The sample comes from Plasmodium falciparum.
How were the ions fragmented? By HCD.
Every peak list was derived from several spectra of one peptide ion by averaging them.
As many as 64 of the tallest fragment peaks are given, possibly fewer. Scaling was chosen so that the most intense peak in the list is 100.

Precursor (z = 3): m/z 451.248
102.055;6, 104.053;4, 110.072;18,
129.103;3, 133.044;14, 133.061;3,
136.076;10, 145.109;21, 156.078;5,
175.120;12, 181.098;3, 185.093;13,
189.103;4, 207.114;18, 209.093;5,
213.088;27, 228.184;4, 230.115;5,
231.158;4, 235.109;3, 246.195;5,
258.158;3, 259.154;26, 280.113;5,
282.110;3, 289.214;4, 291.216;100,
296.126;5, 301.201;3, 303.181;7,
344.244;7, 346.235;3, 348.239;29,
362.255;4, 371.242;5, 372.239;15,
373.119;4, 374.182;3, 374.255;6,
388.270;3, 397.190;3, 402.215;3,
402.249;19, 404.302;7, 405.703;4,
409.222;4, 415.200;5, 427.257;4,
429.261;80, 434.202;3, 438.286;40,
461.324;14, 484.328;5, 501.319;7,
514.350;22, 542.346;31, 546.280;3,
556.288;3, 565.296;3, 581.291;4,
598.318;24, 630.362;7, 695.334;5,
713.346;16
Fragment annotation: [(291.216, "y1 +K(itraq4)"), (438.286, "y2 +F"), (598.318, "y3 +C(cam)"), (713.346, "y4 +D"), (405.703, "y5++ +P"), (259.154, "b1 +(itraq4)-N"), (372.239, "b2 +L"), (429.261, "b3 +G"), (542.346, "b4 +L"), (581.291, "y3-NH3"), (695.334, "y4-H2O"), (397.190, "y5-NH3++"), (231.158, "a1"), (344.244, "a2"), (514.350, "a4"), (185.093, "internal PD-CO"), (213.088, "internal PD"), (373.119, "internal PDC(cam)"), (133.044, "imm(C(cam))"), (145.109, "tag ion")]
Peptide: (itraq4)-NLGLPDC(cam)FK(itraq4)
Est. probability: 99%
Bonds covered: 8 of 8
Stretches of unproven order: none